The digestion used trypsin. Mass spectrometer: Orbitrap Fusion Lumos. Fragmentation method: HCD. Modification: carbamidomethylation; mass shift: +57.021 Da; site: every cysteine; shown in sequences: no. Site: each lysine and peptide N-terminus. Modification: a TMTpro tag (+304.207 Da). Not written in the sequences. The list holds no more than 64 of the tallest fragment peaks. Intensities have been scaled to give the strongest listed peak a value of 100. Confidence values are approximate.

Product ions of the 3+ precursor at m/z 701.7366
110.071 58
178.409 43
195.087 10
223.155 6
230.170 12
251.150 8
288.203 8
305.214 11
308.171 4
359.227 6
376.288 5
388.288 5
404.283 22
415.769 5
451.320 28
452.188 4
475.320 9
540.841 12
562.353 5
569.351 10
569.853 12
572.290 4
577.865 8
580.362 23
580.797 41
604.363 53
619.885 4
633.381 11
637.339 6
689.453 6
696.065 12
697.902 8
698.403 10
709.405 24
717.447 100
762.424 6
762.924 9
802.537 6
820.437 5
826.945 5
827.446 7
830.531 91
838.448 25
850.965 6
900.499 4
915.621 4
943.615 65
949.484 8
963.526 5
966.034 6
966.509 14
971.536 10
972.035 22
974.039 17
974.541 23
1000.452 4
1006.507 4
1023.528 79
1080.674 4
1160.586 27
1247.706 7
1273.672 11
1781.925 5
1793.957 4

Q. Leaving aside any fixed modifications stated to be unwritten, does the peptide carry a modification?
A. No, none.

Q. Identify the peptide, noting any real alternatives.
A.
1. VAELILHGQEEEK - 0.99

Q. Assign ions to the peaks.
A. 451.320: y1; 580.362: y2; 709.405: y3; 838.448: y4; 966.509: y5; 1023.528: y6; 1160.586: y7; 580.797: y7^2; 1273.672: y8; 637.339: y8^2; 404.283: b1; 475.320: b2; 604.363: b3; 717.447: b4; 830.531: b5; 943.615: b6; 1080.674: b7; 540.841: b7^2; 569.351: b8^2; 633.381: b9^2; 697.902: b10^2; 762.424: b11^2; 826.945: b12^2; 562.353: y2-H2O; 820.437: y4-H2O; 949.484: y5-NH3; 1006.507: y6-NH3; 572.290: y7-NH3^2; 376.288: a1; 689.453: a4; 802.537: a5; 915.621: a6; 696.065: prec-NH3^3; 195.087: internal HG; 223.155: internal LH-CO; 251.150: internal LH; 308.171: internal LHG; 452.188: internal HGQE; 110.071: imm. H; 305.214: intact tag; 569.853: b8^2+i; 698.403: b10^2+i; 762.924: b11^2+i; 827.446: b12^2+i

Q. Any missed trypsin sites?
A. Missed sites: 0.